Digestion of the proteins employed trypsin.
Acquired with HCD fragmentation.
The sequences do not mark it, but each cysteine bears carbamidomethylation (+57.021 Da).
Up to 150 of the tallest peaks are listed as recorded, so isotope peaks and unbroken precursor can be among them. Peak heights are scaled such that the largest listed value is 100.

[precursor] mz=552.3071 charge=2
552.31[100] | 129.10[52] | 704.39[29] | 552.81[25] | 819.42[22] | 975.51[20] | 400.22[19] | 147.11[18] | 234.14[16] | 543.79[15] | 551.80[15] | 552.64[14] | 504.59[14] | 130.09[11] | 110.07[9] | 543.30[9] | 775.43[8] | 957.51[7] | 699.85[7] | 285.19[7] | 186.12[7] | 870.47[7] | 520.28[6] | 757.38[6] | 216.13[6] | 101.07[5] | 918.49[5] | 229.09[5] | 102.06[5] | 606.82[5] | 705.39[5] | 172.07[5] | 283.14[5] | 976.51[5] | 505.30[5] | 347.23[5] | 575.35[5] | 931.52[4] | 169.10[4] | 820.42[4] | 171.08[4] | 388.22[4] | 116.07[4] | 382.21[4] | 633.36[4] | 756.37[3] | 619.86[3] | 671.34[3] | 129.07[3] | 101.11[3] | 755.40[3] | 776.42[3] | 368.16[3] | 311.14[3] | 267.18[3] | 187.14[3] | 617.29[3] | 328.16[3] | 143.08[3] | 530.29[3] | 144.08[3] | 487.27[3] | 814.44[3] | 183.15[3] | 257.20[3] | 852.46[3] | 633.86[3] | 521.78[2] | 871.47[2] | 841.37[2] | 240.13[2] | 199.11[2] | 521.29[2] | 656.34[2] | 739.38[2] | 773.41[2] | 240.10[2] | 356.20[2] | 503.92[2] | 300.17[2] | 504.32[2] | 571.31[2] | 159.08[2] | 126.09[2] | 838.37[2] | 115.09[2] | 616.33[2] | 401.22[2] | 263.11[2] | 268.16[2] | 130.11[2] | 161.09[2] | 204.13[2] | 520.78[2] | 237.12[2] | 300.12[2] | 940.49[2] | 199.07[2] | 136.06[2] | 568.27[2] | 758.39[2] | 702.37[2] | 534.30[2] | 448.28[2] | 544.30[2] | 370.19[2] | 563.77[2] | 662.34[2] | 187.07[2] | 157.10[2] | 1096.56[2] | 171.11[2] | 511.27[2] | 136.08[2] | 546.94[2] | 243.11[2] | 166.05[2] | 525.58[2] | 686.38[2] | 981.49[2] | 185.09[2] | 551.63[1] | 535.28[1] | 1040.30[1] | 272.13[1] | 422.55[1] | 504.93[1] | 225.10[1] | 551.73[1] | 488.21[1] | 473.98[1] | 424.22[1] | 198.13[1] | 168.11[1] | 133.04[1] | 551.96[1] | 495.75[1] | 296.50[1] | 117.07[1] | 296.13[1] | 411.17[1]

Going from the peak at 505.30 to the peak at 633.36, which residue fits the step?
Subtraction gives 128.06, which matches the residue mass of glutamine (Q) (128.06).

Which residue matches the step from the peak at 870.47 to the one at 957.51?
The gap equals 87.04 and corresponds to serine (S), which has a residue mass of 87.03.

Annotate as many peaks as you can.
| m/z | ion |
|---|---|
| 147.11 | y1 +K |
| 234.14 | y2 +S |
| 347.23 | y3 +L |
| 505.30 | y5 +GT |
| 633.36 | y6 +Q |
| 704.39 | y7 +A |
| 819.42 | y8 +D |
| 918.49 | y9 +V |
| 975.51 | y10 +G |
| 186.12 | b2 +KG |
| 285.19 | b3 +V |
| 400.22 | b4 +D |
| 656.34 | b7 +AQG |
| 757.38 | b8 +T |
| 870.47 | b9 +L |
| 957.51 | b10 +S |
| 129.10 | y1-18 |
| 130.09 | y1-17 |
| 216.13 | y2-18 |
| 616.33 | y6-17 |
| 686.38 | y7-18 |
| 168.11 | b2-18 |
| 169.10 | b2-17 |
| 267.18 | b3-18 |
| 268.16 | b3-17 |
| 382.21 | b4-18 |
| 739.38 | b8-18 |
| 370.19 | b8-18^2 |
| 852.46 | b9-18 |
| 101.11 | a1 |
| 257.20 | a3 |
| 543.30 | precursor-18^2 |
| 543.79 | precursor-17^2 |
| 552.31 | precursor^2 |
| 157.10 | internal GV |
| 159.08 | internal GT |
| 187.07 | internal DA |
| 272.13 | internal GVD |
| 101.07 | Q immonium |
| 130.11 | y1-18 isotope |
| 401.22 | b4 isotope |
| 544.30 | precursor-17^2 isotope |
| 552.81 | precursor^2 isotope |
| 705.39 | y7 isotope |
| 820.42 | y8 isotope |
| 871.47 | b9 isotope |
| 976.51 | y10 isotope |

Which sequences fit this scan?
{"KGVDAQGTLSK": "confident"}

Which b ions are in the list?
b2, b3, b4, b7, b8, b9 and b10.

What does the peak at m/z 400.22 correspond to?
The ion observed at m/z 400.22 is b4. It represents the first 4 residues (KGVD), charge 1+.

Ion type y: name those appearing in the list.
y1, y2, y3, y5, y6, y7, y8, y9 and y10.